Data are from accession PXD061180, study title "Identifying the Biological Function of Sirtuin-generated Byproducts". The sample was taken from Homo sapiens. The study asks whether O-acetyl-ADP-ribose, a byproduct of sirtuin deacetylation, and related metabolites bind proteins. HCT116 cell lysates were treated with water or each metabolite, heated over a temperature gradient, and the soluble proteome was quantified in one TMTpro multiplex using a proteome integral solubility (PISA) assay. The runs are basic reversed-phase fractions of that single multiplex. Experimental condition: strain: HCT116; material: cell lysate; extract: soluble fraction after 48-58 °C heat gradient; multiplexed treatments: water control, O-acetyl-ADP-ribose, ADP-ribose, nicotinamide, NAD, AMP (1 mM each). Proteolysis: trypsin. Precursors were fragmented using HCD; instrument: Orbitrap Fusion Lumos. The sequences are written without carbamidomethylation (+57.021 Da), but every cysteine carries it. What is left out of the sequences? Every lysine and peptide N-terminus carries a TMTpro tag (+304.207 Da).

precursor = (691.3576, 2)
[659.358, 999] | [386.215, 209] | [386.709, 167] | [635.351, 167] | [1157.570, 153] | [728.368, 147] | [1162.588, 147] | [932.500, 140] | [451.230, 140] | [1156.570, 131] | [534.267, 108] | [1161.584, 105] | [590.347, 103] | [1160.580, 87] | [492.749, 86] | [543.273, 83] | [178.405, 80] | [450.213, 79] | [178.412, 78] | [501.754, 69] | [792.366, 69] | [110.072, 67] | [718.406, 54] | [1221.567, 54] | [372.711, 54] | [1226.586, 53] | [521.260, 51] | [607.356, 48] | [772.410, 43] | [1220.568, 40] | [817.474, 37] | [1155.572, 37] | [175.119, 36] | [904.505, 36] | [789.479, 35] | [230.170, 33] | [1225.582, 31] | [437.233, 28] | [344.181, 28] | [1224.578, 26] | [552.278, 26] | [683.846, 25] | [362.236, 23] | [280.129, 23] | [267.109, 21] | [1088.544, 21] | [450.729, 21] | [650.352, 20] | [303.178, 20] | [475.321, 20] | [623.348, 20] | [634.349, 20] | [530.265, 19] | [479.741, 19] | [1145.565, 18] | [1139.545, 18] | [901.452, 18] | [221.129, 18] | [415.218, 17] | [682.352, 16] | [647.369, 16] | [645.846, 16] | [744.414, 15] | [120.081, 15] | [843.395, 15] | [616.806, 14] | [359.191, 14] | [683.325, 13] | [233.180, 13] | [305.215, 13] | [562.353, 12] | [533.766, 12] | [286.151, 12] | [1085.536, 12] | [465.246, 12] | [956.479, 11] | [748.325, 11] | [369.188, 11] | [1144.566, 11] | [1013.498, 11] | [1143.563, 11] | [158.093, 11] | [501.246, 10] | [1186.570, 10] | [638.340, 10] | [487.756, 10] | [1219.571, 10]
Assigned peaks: parent-64^2 at 659.358, y4-64 at 386.215, y8-64 at 728.368, b7 at 932.500, b3 at 590.347, y4 at 450.213, y8 at 792.366, b5 at 718.406, b6 at 817.474, y1 at 175.119, a7 at 904.505, a6 at 789.479, b1 at 362.236, y3 at 303.178, b2 at 475.321, parent-18^2 at 682.352, b4 at 647.369, y9-64 at 843.395, cleaved tag at 305.215, a3 at 562.353, y3-17 at 286.151, y10-64 at 956.479, y1-17 at 158.093
Best hit: GLDGAVDM[Oxidation]GAR, 90%
Elemental formula: C50[13C]7H97N15[15N]2O20S
Error: +1.0 ppm
Protein: Aldehyde dehydrogenase family 16 member A1 (ALDH16A1, Q8IZ83)
Species: Homo sapiens
Residues whose order the peaks leave open: G9-A10